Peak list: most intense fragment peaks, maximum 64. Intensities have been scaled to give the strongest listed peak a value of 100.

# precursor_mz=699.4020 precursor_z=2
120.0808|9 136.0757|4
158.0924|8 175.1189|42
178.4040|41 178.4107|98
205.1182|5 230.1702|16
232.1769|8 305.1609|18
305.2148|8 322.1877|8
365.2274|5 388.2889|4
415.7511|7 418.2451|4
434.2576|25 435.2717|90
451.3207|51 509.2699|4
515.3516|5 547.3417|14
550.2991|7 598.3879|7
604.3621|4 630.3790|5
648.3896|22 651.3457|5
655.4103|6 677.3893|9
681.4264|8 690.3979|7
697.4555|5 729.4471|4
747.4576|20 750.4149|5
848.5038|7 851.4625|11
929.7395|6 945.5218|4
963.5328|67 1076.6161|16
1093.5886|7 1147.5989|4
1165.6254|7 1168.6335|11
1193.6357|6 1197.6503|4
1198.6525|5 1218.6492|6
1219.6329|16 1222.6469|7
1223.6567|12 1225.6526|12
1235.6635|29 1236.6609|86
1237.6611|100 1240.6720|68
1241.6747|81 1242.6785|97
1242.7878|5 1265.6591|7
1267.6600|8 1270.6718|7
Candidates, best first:
1) [TMTpro]-ELTVTDLFR (prob. 0.99)
Formula: C57[13C]7H105N13[15N]2O19
Precursor error: +0.6 ppm
Intensity explained: 32%
Bond coverage: 8 of 8
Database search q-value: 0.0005
Species: Homo sapiens
Neutral mass: 1396.789 Da
Ions assigned: imm F = 120.0808, y1-NH3 = 158.0924, y1 = 175.1189, y2-NH3 = 305.1609, cleaved tag = 305.2148, y2 = 322.1877, y3-NH3 = 418.2451, b1 = 434.2576, y3 = 435.2717, b2 = 547.3417, y4 = 550.2991, b3-H2O = 630.3790, b3 = 648.3896, y5 = 651.3457, p-H2O++ = 690.3979, b4-H2O = 729.4471, b4 = 747.4576, y6 = 750.4149, b5 = 848.5038, y7 = 851.4625, b6-H2O = 945.5218, b6 = 963.5328, b7 = 1076.6161

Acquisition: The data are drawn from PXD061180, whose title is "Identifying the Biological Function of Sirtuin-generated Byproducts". The biological source of the sample is Homo sapiens. Protein digestion was performed with trypsin. MS instrument: Orbitrap Fusion Lumos | fragmentation: HCD.